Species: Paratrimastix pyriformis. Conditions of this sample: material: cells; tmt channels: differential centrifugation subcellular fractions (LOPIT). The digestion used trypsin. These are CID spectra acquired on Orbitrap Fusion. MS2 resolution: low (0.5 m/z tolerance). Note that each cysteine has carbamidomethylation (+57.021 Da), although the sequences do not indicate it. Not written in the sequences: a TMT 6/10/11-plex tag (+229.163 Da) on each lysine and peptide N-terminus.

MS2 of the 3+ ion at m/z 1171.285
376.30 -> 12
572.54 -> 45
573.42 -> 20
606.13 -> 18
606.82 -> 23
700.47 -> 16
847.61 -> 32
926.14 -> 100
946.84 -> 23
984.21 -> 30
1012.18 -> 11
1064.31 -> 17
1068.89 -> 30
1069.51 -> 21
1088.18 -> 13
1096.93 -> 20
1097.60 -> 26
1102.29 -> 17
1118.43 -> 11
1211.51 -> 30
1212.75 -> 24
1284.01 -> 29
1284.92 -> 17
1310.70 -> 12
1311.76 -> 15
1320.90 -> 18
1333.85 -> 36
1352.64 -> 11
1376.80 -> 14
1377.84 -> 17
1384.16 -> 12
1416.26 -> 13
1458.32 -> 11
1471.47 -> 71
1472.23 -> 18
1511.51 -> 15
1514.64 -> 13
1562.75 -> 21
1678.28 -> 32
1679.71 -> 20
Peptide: CTAPSPRPDVPQSSQQGLGPEFVFQPVK (probable)
Modifications: only the fixed ones
Calculated monoisotopic mass: 3510.8335 Da
Cleavages seen: 11 of 27
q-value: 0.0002
Source protein: Uncharacterized protein (PAPYR_4411, A0ABQ8UNR3)
Position in protein: 118-145
Species: Paratrimastix pyriformis
Neutral mass: 3510.833 Da
Peaks accounted for: 376.30: y1 +K, 572.54: y3 +PV, 700.47: y4 +Q, 847.61: y5 +F, 946.84: y6 +V, 1376.80: y10, 1384.16: y23^2, 1511.51: y26^2 +APS, 1211.51: b9, 1310.70: b10 +V, 1012.18: b17^2, 1068.89: b18^2 +L, 1284.01: b22^2, 1088.18: b19-H2O^2, 1096.93: b8 or b19^2, 573.42: y3 isotope